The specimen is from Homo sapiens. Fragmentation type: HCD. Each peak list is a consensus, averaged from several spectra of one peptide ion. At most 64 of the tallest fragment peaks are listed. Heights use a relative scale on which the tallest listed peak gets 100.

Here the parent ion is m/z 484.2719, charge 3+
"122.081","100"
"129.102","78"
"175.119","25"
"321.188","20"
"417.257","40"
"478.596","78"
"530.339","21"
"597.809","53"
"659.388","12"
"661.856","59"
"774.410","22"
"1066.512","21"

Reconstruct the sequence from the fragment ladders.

Neutral precursor mass: 1449.794 Da, from m/z 484.2719 at charge 3+.

y ladder from the C-terminus, baseline water + proton = 19.018:
y1 175.119: +156.101 = R
y3 417.257: +242.138 = a gap that could be E + L/I, or K + N
y4 530.339: +113.082 = L/I
y5 659.388: +129.049 = E
y6 774.410: +115.022 = D
y8 1066.512: +292.102 = a gap that could be E + Y
The whole peptide (MH+) lies 384.29 above the last y ion, matching a stretch of undetermined residues

That gives {384.29}{292.102}DEL{242.138}R; these steps do not settle the rest. I and L are not distinguished.

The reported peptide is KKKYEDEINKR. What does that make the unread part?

KKK weighs 384.285, for the gap of 384.29.
YE weighs 292.106, for the gap of 292.102.
NK weighs 242.138, for the gap of 242.138.
The whole peptide comes to 1449.794 Da, against 1449.794 measured.

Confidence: secure, 99%
Peak annotations:
  129.102 b2++
  478.596 prec-NH3+++
  661.856 y10++
  597.809 y9++
  417.257 y3
  175.119 y1
  774.410 y6
  530.339 y4
  1066.512 y8
  321.188 y5-H2O++
  659.388 y5